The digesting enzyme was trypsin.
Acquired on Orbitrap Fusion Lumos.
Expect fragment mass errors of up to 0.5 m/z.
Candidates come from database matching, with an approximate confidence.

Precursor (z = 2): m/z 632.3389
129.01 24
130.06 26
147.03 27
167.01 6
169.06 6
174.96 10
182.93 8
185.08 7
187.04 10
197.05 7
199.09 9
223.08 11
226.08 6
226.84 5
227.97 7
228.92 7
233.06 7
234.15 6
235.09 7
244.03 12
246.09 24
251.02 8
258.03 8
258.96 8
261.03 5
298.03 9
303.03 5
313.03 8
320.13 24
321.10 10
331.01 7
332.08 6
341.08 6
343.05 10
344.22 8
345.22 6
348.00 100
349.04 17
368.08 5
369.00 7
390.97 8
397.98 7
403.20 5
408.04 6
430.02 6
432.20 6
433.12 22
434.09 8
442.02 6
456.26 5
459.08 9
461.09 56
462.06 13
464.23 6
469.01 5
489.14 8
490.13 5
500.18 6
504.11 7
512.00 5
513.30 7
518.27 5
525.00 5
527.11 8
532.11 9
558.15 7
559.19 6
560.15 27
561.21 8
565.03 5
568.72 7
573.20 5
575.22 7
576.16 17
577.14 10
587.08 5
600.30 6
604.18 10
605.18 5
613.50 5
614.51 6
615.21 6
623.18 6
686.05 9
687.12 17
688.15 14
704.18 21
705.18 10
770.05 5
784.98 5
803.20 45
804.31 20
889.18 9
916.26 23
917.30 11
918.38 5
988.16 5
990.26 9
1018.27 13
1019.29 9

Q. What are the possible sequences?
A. EGVYRVADQVK
Certainty: confident

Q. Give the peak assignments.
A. 129.01 y1-18, 147.03 y1, 187.04 b2, 246.09 y2, 258.03 a3, 489.14 y4, 560.15 y5, 561.21 y5 isotope, 587.08 b5-18, 605.18 b5, 704.18 b6, 705.18 b6 isotope, 1018.27 b9, 1019.29 b9 isotope

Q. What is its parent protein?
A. Epidermal retinol dehydrogenase 2 (SDR16C5, Q8N3Y7), residues 103 to 113.

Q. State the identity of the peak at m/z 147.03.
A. m/z 147.03 corresponds to y1, i.e. the last residue (K), charge 1+.